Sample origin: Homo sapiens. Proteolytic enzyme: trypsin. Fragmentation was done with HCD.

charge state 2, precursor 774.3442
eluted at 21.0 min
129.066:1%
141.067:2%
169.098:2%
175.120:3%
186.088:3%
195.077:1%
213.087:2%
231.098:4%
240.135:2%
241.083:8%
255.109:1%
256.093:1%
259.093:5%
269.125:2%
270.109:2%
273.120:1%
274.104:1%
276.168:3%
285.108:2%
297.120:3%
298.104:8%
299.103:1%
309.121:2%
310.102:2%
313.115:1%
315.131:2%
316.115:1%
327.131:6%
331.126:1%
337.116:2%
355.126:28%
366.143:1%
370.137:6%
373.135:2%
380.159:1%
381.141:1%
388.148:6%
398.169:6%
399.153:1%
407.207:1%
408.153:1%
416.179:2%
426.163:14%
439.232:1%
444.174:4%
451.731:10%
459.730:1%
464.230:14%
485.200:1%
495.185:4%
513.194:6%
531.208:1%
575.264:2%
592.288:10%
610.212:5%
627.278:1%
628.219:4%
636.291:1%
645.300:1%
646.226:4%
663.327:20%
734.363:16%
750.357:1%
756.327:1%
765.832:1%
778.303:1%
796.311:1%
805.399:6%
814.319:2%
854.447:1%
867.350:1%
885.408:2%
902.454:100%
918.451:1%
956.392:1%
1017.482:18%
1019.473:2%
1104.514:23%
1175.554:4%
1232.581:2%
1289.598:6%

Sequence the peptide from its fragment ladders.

The neutral mass is 1546.674 Da for the 2+ precursor at m/z 774.3442.

Beginning at water plus a proton (19.018), read the y ions from the C-terminus:
y1 175.120: +156.102 = R
y2 276.168: +101.048 = T
y3 407.207: +131.039 = M
y4 464.230: +57.023 = G
y5 592.288: +128.058 = Q
y6 663.327: +71.039 = A
y7 734.363: +71.036 = A
y8 805.399: +71.036 = A
y9 902.454: +97.055 = P
y10 1017.482: +115.028 = D
y11 1104.514: +87.032 = S
y12 1175.554: +71.040 = A
y13 1232.581: +57.027 = G
y14 1289.598: +57.017 = G
Step from the last y ion to MH+: 258.08 = possibly E + E

The b series is read from the N-terminus and starts from a proton (1.007):
b2 259.093: +258.086 = possibly E + E
b3 316.115: +57.022 = G
b4 373.135: +57.020 = G
b5 444.174: +71.039 = A
b6 531.208: +87.034 = S
b? 814.319: +283.111 = residues not identified by this step
b? 956.392: +142.073 = possibly A + A

From these steps alone: <gap 258.086>GGASDPAAAQGMTR.

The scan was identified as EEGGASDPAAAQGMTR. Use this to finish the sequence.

258.086: EE, 258.085 by calculation
The whole peptide comes to 1546.668 Da, against 1546.674 measured.

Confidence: near certain, 99%
Peak assignments:
  902.454 y9
  355.126 b4-H2O
  1104.514 y11
  663.327 y6
  1017.482 y10
  734.363 y7
  426.163 b5-H2O
  464.230 y4
  451.731 y9 2+
  592.288 y5
  298.104 b3-H2O
  241.083 b2-H2O
  805.399 y8
  1289.598 y14
  513.194 b6-H2O
  259.093 b2
  231.098 a2
  628.219 b7-H2O
  1175.554 y12
  444.174 b5
  276.168 y2
  186.088 internal-QG
  175.120 y1
  1232.581 y13
  416.179 a5
  240.135 internal-PAA
  169.098 internal-PA
  315.131 internal-EGGA
  213.087 internal-DP
  373.135 b4
  575.264 y5-NH3
  814.319 b9
  274.104 internal-ASD
  407.207 y3
  331.126 internal-GASD
  439.232 internal-PAAAQ
  645.300 y14 2+
  129.066 internal-GA
  867.350 b10-H2O
  273.120 internal-GGAS
  531.208 b6
  316.115 b3
  256.093 internal-ASD-H2O
  636.291 y14-H2O 2+
  956.392 b11
  765.832 precursor-NH3 2+
  796.311 b9-H2O